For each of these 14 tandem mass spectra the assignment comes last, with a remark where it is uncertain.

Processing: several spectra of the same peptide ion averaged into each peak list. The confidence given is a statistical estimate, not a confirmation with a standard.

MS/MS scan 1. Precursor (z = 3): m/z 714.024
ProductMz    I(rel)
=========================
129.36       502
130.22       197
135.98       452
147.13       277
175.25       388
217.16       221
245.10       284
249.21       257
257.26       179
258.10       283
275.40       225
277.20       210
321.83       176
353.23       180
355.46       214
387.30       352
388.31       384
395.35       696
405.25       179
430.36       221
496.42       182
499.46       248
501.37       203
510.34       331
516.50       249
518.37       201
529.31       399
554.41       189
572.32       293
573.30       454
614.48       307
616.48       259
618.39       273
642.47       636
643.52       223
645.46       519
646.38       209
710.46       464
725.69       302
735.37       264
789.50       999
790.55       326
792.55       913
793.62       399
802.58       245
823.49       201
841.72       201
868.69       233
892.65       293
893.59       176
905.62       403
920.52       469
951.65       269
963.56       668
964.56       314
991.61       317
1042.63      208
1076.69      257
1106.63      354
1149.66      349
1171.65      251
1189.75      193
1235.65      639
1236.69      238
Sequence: RPQFIM(+15.99)MADELFEQLQK
How sure: 95%
Could also be: nothing close
PTMs: oxidation on M6 | Chemical formula: C95H150N24O28S2
Ions assigned:
m/z 147.13: y1+
m/z 257.26: y2-H2O+
m/z 275.40: y2+
m/z 321.83: b5++
m/z 388.31: y3+
m/z 395.35: b6++
m/z 496.42: b8++
m/z 501.37: a4+
m/z 516.50: y4+
m/z 529.31: b4+
m/z 618.39: b10++
m/z 642.47: b5+
m/z 643.52: b5+ isotope
m/z 645.46: y5+
m/z 646.38: y5+ isotope
m/z 789.50: b6+
m/z 790.55: b6+ isotope
m/z 792.55: y6+
m/z 793.62: y6+ isotope
m/z 905.62: y7+
m/z 920.52: b7+
m/z 991.61: b8+
m/z 1106.63: b9+
m/z 1149.66: y9+
m/z 1235.65: b10+
m/z 1236.69: b10+ isotope

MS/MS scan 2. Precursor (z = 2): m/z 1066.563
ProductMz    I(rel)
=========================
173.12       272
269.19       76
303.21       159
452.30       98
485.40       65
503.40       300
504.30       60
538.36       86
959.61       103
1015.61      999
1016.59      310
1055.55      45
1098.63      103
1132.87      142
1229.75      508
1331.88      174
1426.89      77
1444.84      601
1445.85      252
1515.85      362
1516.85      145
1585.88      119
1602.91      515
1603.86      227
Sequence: SLESLSANTLTGASPSLSIQR
How sure: 90%
Could also be: nothing close
PTMs: none | Chemical formula: C89H154N26O34
Ions assigned:
m/z 173.12: a2+
m/z 303.21: y2+
m/z 485.40: y4-H2O+
m/z 503.40: y4+
m/z 504.30: y4+ isotope
m/z 1015.61: y10+
m/z 1098.63: y11-H2O+
m/z 1229.75: y12+
m/z 1426.89: y14-H2O+
m/z 1444.84: y14+
m/z 1445.85: y14+ isotope
m/z 1515.85: y15+
m/z 1585.88: y16-NH3+
m/z 1602.91: y16+
m/z 1603.86: y16+ isotope

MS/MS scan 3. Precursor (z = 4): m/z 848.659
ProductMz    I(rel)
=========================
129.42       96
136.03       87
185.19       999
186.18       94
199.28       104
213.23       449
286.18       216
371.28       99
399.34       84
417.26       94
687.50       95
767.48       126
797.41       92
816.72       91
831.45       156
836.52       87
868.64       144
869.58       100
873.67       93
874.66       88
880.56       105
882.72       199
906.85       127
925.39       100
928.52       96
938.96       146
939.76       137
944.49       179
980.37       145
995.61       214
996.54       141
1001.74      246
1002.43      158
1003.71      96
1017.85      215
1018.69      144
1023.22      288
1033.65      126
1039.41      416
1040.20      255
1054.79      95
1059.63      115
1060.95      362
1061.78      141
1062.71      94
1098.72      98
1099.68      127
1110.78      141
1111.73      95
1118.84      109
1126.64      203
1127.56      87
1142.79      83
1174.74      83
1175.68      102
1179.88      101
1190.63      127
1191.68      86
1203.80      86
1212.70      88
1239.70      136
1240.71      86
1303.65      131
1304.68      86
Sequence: VIIGDIMIDHSGPM(+15.99)LETHLLMDIGMM(+15.99)TM(+15.99)TK
How sure: 20%
Could also be: VIIGDIMIDHSGPM(+15.99)LETHLLMDIGM(+15.99)MTM(+15.99)TK (20%); VIIGDIMIDHSGPM(+15.99)LETHLLMDIGM(+15.99)M(+15.99)TMTK (15%); VIIGDIM(+15.99)IDHSGPMLETHLLMDIGMM(+15.99)TM(+15.99)TK (10%); something unlisted (35%)
Localization is not certain.
Ions assigned, assuming the first:
m/z 185.19: a2+
m/z 213.23: b2+
m/z 831.45: y7+
m/z 873.67: b24+++
m/z 944.49: y8+
m/z 1059.63: y9+
m/z 1060.95: y28+++
m/z 1099.68: y19++
m/z 1190.63: y10+
m/z 1191.68: y10+ isotope
m/z 1303.65: y11+
m/z 1304.68: y11+ isotope

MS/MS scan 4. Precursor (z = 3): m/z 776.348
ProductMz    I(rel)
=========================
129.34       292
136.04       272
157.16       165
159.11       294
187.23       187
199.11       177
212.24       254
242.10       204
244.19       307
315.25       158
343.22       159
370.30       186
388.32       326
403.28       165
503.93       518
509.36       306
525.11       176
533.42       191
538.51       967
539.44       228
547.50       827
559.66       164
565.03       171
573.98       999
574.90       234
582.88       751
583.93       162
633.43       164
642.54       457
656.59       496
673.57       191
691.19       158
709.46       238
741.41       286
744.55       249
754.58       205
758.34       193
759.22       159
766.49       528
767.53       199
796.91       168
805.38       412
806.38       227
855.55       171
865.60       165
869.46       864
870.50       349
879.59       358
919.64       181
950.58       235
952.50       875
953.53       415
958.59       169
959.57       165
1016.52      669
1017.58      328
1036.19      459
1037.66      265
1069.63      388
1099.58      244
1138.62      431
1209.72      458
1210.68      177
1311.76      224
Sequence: RYFTWDHSAFPNPEEM(+15.99)QR
How sure: 90%
Could also be: nothing close
PTMs: oxidation on M16 | Chemical formula: C104H143N29O31S
Ions assigned:
m/z 136.04: immonium Y
m/z 157.16: y1-H2O+
m/z 159.11: immonium W
m/z 403.28: y6++
m/z 503.93: b7++
m/z 547.50: b8++
m/z 656.59: b10++
m/z 754.58: b5+
m/z 805.38: y6+
m/z 806.38: y6+ isotope
m/z 869.46: b6+
m/z 870.50: b6+ isotope
m/z 919.64: y7+
m/z 1016.52: y8+
m/z 1017.58: y8+ isotope
m/z 1311.76: b10+

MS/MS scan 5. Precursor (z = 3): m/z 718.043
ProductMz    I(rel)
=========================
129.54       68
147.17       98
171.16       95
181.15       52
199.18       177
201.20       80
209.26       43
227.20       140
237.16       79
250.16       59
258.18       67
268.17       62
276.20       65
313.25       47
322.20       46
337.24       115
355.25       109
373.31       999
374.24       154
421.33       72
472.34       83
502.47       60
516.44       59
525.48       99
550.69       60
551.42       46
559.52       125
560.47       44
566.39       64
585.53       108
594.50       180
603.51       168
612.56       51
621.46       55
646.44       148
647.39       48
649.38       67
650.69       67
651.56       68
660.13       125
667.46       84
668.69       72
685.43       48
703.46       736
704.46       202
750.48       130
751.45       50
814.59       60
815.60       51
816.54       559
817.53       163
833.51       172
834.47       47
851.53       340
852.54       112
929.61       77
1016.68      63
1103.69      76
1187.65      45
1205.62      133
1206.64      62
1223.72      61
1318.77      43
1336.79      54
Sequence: SPHVSLETPTSSLIGSSVPEK
How sure: 99%
Could also be: nothing close
PTMs: none | Chemical formula: C93H154N24O34
Ions assigned:
m/z 147.17: y1+
m/z 258.18: y2-H2O+
m/z 276.20: y2+
m/z 322.20: b3+
m/z 355.25: y3-H2O+
m/z 373.31: y3+
m/z 374.24: y3+ isotope
m/z 421.33: b4+
m/z 472.34: y4+
m/z 516.44: b10-H2O++
m/z 525.48: b10++
m/z 559.52: y5+
m/z 560.47: y5+ isotope
m/z 612.56: b12++
m/z 621.46: b6+
m/z 646.44: y6+
m/z 647.39: y6+ isotope
m/z 651.56: y13++
m/z 660.13: b13-H2O++
m/z 685.43: y7-H2O+
m/z 703.46: y7+
m/z 704.46: y7+ isotope
m/z 750.48: b7+
m/z 751.45: b7+ isotope
m/z 816.54: y8+
m/z 817.53: y8+ isotope
m/z 833.51: b8-H2O+
m/z 834.47: b8-H2O+ isotope
m/z 851.53: b8+
m/z 852.54: b8+ isotope
m/z 929.61: y9+
m/z 1016.68: y10+
m/z 1103.69: y11+
m/z 1205.62: b12-H2O+
m/z 1206.64: b12-H2O+ isotope
m/z 1223.72: b12+
m/z 1318.77: b13-H2O+
m/z 1336.79: b13+

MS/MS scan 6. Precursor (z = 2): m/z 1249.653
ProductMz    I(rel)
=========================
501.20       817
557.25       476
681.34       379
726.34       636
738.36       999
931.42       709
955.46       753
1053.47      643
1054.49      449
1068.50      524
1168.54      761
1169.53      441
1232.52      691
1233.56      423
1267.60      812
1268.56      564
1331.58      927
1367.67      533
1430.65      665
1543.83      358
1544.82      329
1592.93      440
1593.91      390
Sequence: VLNMVEGVLLVVDSVEGPM(+15.99)PQTR
How sure: 90%
Could also be: nothing close
PTMs: oxidation on M19 | Chemical formula: C108H184N28O35S2
Ions assigned:
m/z 501.20: y4+
m/z 557.25: b5+
m/z 726.34: b7-NH3+
m/z 931.42: y8+
m/z 955.46: b9+
m/z 1068.50: b10+
m/z 1232.52: y11+
m/z 1233.56: y11+ isotope
m/z 1331.58: y12+
m/z 1430.65: y13+
m/z 1543.83: y14+
m/z 1544.82: y14+ isotope

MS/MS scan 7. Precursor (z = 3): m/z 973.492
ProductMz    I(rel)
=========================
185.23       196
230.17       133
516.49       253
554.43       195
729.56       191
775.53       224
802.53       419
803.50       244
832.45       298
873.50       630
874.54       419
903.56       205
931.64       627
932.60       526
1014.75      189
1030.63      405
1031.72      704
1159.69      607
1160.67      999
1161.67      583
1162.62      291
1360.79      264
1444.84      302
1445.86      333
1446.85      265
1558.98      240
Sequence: RYEIVNGVVEVEGITVESAAETPAEQ(+0.98)K
How sure: 85%
Could also be: something unlisted (15%)
PTMs: deamidation on Q26 | Chemical formula: C126H204N32O47
Ions assigned:
m/z 775.53: b6+
m/z 803.50: y7+
m/z 832.45: b7+
m/z 874.54: y8+
m/z 903.56: a8+
m/z 931.64: b8+
m/z 1030.63: b9+
m/z 1159.69: b10+
m/z 1161.67: y11+
m/z 1162.62: y11+ isotope
m/z 1444.84: b13+
m/z 1445.86: b13+ isotope

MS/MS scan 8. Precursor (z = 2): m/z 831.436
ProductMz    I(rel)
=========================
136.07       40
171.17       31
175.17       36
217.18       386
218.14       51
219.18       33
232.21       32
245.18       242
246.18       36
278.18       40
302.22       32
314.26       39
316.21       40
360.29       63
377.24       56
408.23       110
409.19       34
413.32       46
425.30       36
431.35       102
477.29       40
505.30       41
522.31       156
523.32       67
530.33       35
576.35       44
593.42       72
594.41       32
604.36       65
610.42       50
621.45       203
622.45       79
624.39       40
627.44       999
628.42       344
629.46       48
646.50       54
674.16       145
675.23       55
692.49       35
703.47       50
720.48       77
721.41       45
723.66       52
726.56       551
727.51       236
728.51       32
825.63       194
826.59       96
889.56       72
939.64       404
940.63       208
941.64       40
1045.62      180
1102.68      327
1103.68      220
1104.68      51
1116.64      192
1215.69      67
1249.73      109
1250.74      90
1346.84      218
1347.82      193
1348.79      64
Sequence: TDVPFYNVVPVAGAGR
How sure: 99%
Could also be: nothing close
PTMs: none | Chemical formula: C76H116N20O22
Ions assigned:
m/z 136.07: immonium Y
m/z 175.17: y1+
m/z 217.18: b2+
m/z 232.21: y2+
m/z 316.21: b3+
m/z 360.29: y4+
m/z 431.35: y5+
m/z 530.33: y6+
m/z 610.42: y7-NH3+
m/z 627.44: y7+
m/z 628.42: y7+ isotope
m/z 674.16: y13++
m/z 726.56: y8+
m/z 727.51: y8+ isotope
m/z 825.63: y9+
m/z 826.59: y9+ isotope
m/z 939.64: y10+
m/z 940.63: y10+ isotope
m/z 1102.68: y11+
m/z 1103.68: y11+ isotope
m/z 1249.73: y12+
m/z 1250.74: y12+ isotope
m/z 1346.84: y13+
m/z 1347.82: y13+ isotope

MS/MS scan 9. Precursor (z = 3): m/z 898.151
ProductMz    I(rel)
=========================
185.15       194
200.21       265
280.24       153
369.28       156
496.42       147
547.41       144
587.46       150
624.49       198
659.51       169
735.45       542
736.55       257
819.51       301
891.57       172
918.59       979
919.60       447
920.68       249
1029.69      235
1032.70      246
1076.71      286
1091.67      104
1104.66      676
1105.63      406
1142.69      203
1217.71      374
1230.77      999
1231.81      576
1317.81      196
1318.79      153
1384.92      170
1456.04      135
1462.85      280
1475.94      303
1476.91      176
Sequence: RYGPIMTVWLGTSPTVVVSTSELAK
How sure: 90%
Could also be: nothing close
PTMs: none | Chemical formula: C122H198N30O36S
Ions assigned:
m/z 200.21: y2-H2O+
m/z 547.41: y5+
m/z 587.46: b5+
m/z 659.51: y13++
m/z 735.45: y7+
m/z 736.55: y7+ isotope
m/z 819.51: b7+
m/z 918.59: b8+
m/z 919.60: b8+ isotope
m/z 1032.70: y10+
m/z 1076.71: a9+
m/z 1104.66: b9+
m/z 1105.63: b9+ isotope
m/z 1217.71: b10+
m/z 1230.77: y12+
m/z 1231.81: y12+ isotope
m/z 1317.81: y13+
m/z 1318.79: y13+ isotope
m/z 1462.85: b13+
m/z 1475.94: y15+
m/z 1476.91: y15+ isotope

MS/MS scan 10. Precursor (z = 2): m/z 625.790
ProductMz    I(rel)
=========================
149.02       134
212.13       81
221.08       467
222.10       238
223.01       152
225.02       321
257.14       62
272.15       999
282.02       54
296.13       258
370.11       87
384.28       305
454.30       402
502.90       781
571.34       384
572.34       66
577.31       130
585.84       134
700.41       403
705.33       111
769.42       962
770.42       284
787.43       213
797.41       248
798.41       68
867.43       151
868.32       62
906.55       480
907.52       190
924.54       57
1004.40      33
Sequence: VFHS(+79.97)EWIPR
How sure: 99%
Could also be: nothing close
PTMs: phosphorylation on S4 | Chemical formula: C56H80N15O16P
Ions assigned:
m/z 272.15: y2+
m/z 384.28: b3+
m/z 502.90: y7++
m/z 571.34: y4+
m/z 572.34: y4+ isotope
m/z 700.41: y5+
m/z 769.42: y6-H3PO4+
m/z 770.42: y6-H3PO4+ isotope
m/z 867.43: y6+
m/z 868.32: y6+ isotope
m/z 906.55: y7-H3PO4+
m/z 907.52: y7-H3PO4+ isotope
m/z 1004.40: y7+

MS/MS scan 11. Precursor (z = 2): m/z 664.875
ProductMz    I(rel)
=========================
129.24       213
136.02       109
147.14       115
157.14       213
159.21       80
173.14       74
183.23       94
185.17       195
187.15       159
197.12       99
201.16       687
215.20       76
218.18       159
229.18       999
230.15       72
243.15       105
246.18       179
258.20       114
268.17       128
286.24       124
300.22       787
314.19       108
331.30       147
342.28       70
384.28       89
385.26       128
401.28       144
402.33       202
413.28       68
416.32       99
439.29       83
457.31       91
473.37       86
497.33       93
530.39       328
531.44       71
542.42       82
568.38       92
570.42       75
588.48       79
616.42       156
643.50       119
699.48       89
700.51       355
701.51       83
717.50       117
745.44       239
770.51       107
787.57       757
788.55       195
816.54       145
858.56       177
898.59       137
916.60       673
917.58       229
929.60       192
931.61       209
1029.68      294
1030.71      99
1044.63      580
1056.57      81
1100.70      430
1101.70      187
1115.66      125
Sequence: VEALESGLGAALAK
How sure: 99%
Could also be: nothing close
PTMs: none | Chemical formula: C58H101N15O20
Ions assigned:
m/z 129.24: y1-H2O+
m/z 147.14: y1+
m/z 201.16: a2+
m/z 218.18: y2+
m/z 229.18: b2+
m/z 300.22: b3+
m/z 331.30: y3+
m/z 384.28: y4-H2O+
m/z 385.26: a4+ or y4-NH3+
m/z 402.33: y4+
m/z 413.28: b4+
m/z 473.37: y5+
m/z 530.39: y6+
m/z 531.44: y6+ isotope
m/z 542.42: b5+
m/z 643.50: y7+
m/z 700.51: y8+
m/z 701.51: y8+ isotope
m/z 770.51: y9-NH3+
m/z 787.57: y9+
m/z 788.55: y9+ isotope
m/z 898.59: y10-H2O+
m/z 916.60: y10+
m/z 917.58: y10+ isotope
m/z 1029.68: y11+
m/z 1030.71: y11+ isotope
m/z 1100.70: y12+
m/z 1101.70: y12+ isotope

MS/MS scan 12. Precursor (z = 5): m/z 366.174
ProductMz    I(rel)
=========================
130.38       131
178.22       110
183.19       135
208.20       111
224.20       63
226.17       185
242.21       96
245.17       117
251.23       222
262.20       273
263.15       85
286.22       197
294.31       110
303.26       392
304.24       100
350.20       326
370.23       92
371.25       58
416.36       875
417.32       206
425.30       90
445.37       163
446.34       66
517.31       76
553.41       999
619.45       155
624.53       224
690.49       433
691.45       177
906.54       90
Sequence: VLDDHPEDTDHHLQR
How sure: 90%
Could also be: nothing close
PTMs: none | Chemical formula: C76H115N25O28
Ions assigned:
m/z 286.22: y2-NH3+
m/z 303.26: y2+
m/z 416.36: y3+
m/z 417.32: y3+ isotope
m/z 425.30: b4-H2O+
m/z 553.41: y4+
m/z 624.53: y10++
m/z 690.49: y5+
m/z 691.45: y5+ isotope
m/z 906.54: y7+

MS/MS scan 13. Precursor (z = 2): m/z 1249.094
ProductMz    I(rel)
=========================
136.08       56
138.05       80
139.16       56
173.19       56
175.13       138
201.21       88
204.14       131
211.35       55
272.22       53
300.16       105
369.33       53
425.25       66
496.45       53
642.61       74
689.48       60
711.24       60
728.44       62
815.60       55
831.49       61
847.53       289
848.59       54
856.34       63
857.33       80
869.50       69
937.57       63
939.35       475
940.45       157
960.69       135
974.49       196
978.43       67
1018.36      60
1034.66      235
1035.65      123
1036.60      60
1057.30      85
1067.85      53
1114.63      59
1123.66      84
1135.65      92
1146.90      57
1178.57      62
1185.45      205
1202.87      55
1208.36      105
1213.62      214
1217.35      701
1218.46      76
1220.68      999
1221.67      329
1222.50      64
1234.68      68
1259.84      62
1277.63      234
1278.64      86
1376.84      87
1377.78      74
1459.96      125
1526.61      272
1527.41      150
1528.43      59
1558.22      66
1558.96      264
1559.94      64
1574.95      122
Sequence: SLVYSGDHDM(+15.99)GVPYIGTQSWIR
How sure: 99%
Could also be: nothing close
PTMs: oxidation on M10 | Chemical formula: C111H165N29O35S
Ions assigned:
m/z 136.08: immonium Y
m/z 173.19: a2+
m/z 175.13: y1+
m/z 201.21: b2+
m/z 272.22: a3+
m/z 300.16: b3+
m/z 689.48: y5+
m/z 831.49: a8+
m/z 847.53: y7+
m/z 848.59: y7+ isotope
m/z 960.69: y8+
m/z 974.49: b9+
m/z 1123.66: y9+
m/z 1178.57: b11+
m/z 1220.68: y10+
m/z 1221.67: y10+ isotope
m/z 1277.63: b12+
m/z 1278.64: b12+ isotope
m/z 1376.84: y12+
m/z 1377.78: y12+ isotope

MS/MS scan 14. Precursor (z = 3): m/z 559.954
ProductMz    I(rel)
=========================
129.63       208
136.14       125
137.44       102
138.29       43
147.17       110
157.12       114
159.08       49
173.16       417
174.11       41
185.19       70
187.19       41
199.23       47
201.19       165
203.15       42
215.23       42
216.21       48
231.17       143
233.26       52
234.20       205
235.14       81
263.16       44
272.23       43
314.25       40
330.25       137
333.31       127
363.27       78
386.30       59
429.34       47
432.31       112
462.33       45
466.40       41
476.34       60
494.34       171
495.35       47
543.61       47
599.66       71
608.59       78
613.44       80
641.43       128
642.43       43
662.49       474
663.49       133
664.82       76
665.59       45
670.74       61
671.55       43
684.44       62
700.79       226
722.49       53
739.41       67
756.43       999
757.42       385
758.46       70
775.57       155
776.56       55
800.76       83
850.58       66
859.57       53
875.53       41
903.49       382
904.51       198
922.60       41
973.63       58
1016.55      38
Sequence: RYSSFDFLTEVVSK
How sure: 99%
Could also be: nothing close
PTMs: none | Chemical formula: C77H116N18O24
Ions assigned:
m/z 136.14: immonium Y
m/z 147.17: y1+
m/z 216.21: y2-H2O+
m/z 234.20: y2+
m/z 333.31: y3+
m/z 432.31: y4+
m/z 476.34: b4-H2O+
m/z 494.34: b4+
m/z 495.35: b4+ isotope
m/z 613.44: a5+
m/z 641.43: b5+
m/z 642.43: b5+ isotope
m/z 662.49: y6+
m/z 663.49: y6+ isotope
m/z 739.41: b6-NH3+
m/z 756.43: b6+
m/z 757.42: b6+ isotope
m/z 775.57: y7+
m/z 776.56: y7+ isotope
m/z 903.49: b7+
m/z 904.51: b7+ isotope
m/z 922.60: y8+
m/z 1016.55: b8+

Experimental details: Sample from Zea mays. Fragmentation mode: HCD. Fragment m/z values are accurate only to about 0.5.